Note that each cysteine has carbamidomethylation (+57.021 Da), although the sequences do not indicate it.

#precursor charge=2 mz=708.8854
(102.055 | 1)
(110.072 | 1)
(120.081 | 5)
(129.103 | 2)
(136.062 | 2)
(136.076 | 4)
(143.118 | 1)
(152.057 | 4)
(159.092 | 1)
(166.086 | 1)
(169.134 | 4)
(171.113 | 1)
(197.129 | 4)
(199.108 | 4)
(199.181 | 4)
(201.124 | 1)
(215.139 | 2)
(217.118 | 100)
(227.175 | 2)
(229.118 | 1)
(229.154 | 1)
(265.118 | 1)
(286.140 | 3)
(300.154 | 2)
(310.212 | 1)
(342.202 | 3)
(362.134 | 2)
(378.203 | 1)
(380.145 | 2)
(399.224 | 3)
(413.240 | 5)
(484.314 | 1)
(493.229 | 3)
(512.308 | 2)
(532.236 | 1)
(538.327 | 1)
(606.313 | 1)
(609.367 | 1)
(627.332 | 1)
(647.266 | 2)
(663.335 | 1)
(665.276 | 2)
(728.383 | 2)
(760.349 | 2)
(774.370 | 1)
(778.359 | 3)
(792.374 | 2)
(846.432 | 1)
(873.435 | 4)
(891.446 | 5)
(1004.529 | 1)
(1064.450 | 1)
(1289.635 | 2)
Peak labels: 102.055 -> y1-H2O, 136.076 -> imm Y, 143.118 -> internal AV-CO, 169.134 -> internal PV-CO, 171.113 -> internal AV, 197.129 -> internal PV, 199.108 -> y2-H2O, 199.181 -> a2, 201.124 -> internal LD-CO, 217.118 -> y2, 227.175 -> b2, 229.118 -> internal LD, 265.118 -> internal TY, 286.140 -> internal DAV, 300.154 -> internal LDA, 310.212 -> internal IPV, 342.202 -> b3, 362.134 -> internal DTY-H2O, 378.203 -> internal TYI, 380.145 -> internal DTY, 399.224 -> internal LDAV, 413.240 -> b4, 484.314 -> a5, 493.229 -> internal DTYI, 512.308 -> b5, 627.332 -> b6, 728.383 -> b7, 873.435 -> b8-H2O, 891.446 -> b8, 1004.529 -> b9
Matches:
#1 LLDAVDTYIPVPT [99%]
PTMs: none
Formula: C66H105N13O21
Mass error: +1.0 ppm
Matched intensity: 81%
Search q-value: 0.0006
Species: Mus musculus
Termini: one end was not made by the enzyme

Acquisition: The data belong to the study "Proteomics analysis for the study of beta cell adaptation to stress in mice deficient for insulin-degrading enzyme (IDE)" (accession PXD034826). Species of origin: Mus musculus. Recorded for this sample: strain: NOD; material: pancreatic islets. The proteins underwent trypsin digestion. Analysis was carried out on timsTOF. Fragment m/z values are singly charged equivalents where a charge could be assigned, and as recorded otherwise.